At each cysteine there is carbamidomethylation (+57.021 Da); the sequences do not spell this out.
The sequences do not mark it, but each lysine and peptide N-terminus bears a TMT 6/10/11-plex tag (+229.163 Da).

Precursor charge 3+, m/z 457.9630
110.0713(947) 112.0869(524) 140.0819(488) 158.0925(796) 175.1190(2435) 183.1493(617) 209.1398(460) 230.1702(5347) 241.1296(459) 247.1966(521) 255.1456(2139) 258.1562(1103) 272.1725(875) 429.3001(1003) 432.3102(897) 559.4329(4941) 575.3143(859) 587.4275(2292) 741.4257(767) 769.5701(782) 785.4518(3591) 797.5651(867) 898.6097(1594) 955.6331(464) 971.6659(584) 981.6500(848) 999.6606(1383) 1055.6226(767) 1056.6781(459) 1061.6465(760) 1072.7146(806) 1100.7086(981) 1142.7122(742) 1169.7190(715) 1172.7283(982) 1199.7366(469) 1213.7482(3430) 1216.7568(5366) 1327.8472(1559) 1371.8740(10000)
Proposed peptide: KPLTTTPR
ID confidence: secure, 99%
Chemical formula: C56[13C]8H112N14[15N]2O16; Backbone bonds with an ion: 6 of 7; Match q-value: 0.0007; Protein's organism: Homo sapiens; Neutral mass: 1370.867 Da
Fragment ions:
110.0713(947)(n/a) 112.0869(524)(R-NH3 immonium) 140.0819(488)(n/a) 158.0925(796)(y1-NH3) 175.1190(2435)(y1) 183.1493(617)(n/a) 209.1398(460)(n/a) 230.1702(5347)(tag ion) 241.1296(459)(n/a) 247.1966(521)(n/a) 255.1456(2139)(y2-NH3) 258.1562(1103)(n/a) 272.1725(875)(y2) 429.3001(1003)(n/a) 432.3102(897)(n/a) 559.4329(4941)(a1) 575.3143(859)(y5) 587.4275(2292)(b1) 741.4257(767)(n/a) 769.5701(782)(a3) 785.4518(3591)(y7) 797.5651(867)(b3) 898.6097(1594)(b4) 955.6331(464)(n/a) 971.6659(584)(a5) 981.6500(848)(b5-H2O) 999.6606(1383)(b5) 1055.6226(767)(n/a) 1056.6781(459)(n/a) 1061.6465(760)(n/a) 1072.7146(806)(a6) 1100.7086(981)(b6) 1142.7122(742)(n/a) 1169.7190(715)(n/a) 1172.7283(982)(n/a) 1199.7366(469)(n/a) 1213.7482(3430)(n/a) 1216.7568(5366)(n/a) 1327.8472(1559)(n/a) 1371.8740(10000)(p)

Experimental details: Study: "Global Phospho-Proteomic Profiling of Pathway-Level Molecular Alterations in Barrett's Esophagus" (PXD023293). Origin (species): Homo sapiens. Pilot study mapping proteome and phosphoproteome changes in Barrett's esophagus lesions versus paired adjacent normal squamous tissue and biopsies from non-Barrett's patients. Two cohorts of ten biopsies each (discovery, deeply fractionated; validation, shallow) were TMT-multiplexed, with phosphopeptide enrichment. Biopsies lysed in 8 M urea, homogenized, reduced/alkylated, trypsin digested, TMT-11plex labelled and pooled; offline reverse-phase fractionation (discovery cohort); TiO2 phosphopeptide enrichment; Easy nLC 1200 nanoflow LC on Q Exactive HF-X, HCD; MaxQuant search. Experimental condition: material: esophageal biopsy; multiplexed: Barrett's esophagus, paired adjacent normal and non-Barrett's control biopsies. Digestion protease: trypsin. Spectra from Q Exactive HF-X. Processing: isotope clusters collapsed and converted to charge 1; other peaks left as measured.